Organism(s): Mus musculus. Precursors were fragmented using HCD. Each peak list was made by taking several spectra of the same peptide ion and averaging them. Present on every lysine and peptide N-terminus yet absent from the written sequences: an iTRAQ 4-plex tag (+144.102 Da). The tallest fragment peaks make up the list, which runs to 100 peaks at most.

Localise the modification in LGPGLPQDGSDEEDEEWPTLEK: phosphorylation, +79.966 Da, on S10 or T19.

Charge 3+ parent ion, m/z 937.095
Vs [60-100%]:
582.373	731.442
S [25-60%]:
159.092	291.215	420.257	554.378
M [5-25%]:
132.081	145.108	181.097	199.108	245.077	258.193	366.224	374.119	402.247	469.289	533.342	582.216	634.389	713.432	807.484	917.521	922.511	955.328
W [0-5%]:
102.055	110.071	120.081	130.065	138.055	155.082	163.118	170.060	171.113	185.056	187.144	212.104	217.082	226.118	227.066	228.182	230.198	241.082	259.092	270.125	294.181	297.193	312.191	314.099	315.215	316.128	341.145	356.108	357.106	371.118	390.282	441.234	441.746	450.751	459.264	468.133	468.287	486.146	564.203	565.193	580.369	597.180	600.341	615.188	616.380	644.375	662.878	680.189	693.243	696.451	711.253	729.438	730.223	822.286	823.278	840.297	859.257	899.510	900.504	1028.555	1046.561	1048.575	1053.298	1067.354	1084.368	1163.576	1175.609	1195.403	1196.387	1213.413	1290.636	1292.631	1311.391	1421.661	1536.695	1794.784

Supporting ion data: y5++ at 366.224, y4 at 634.389 and y5 at 731.442. Fit: S10, not T19. It is on S10, making the peptide LGPGLPQDGS[Phospho]DEEDEEWPTLEK.

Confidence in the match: 99%
Ions assigned:
  102.055 imm. E
  145.108 cleaved tag
  155.082 int GP
  159.092 imm. W
  171.113 int GL
  181.097 int PT-H2O
  199.108 int PT
  212.104 int GPG
  217.082 int DE-CO
  226.118 int PQ
  227.066 int DE-H2O
  230.198 a1
  241.082 int EE-H2O
  245.077 int DE
  258.193 b1
  259.092 int EE
  291.215 y1
  294.181 int PTL-H2O
  312.191 int PTL
  315.215 b2
  316.128 int EW
  341.145 int PQD
  356.108 int DEE-H2O
  357.106 int DEE-H2O M+1
  366.224 y5++
  374.119 int DEE
  402.247 y2-H2O
  420.257 y2
  441.234 int PTLE
  450.751 y6-NH3++
  459.264 y6++
  469.289 b4
  533.342 y3
  554.378 a5
  582.373 b5
  616.380 y4-H2O
  634.389 y4
  680.189 int PQDGS[Phospho]D
  713.432 y5-H2O
  731.442 y5
  807.484 b7
  899.510 y6-H2O
  917.521 y6
  922.511 b8
  1028.555 y7-H2O
  1046.561 y7
  1163.576 b11-H3PO4
  1175.609 y8
  1290.636 y9
  1292.631 b12-H3PO4
  1421.661 b13-H3PO4
  1536.695 b14-H3PO4
  1794.784 b16-H3PO4